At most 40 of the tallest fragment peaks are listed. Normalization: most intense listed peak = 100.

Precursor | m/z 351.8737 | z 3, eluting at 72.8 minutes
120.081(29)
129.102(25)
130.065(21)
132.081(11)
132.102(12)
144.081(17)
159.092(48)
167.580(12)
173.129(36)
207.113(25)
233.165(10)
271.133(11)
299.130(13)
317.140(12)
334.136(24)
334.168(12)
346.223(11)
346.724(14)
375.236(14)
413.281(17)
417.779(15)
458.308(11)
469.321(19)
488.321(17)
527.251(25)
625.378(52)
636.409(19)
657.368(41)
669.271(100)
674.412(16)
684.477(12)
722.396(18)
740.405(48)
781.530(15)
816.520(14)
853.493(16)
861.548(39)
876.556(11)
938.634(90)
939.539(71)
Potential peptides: {"TVIDHLRSL": "99%"}
Elemental formula: C46H80N14O14 | Precursor error: +1.4 ppm | Intensity explained: 21% | Cleavages seen: 6 of 8 | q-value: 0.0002 | Protein match: Dimethyladenosine transferase 2, mitochondrial (TFB2M, Q9H5Q4) | Location: 334-342
Assigned peaks: 132.102 (y1+) | 173.129 (a2+) | 375.236 (y3+) | 488.321 (y4+) | 625.378 (y5+) | 722.396 (y6-H2O+) | 740.405 (y6+) | 853.493 (y7+)

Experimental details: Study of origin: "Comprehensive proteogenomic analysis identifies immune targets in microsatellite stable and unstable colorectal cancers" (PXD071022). Species sampled: Homo sapiens. Sample conditions: material: primary tumor tissue (colon); clinical group: colorectal adenocarcinoma; extract: HLA class I peptides (W6/32 immunoprecipitation). The spectra come from peptides that were not subjected to protease digestion. Instrument: Orbitrap Ascend.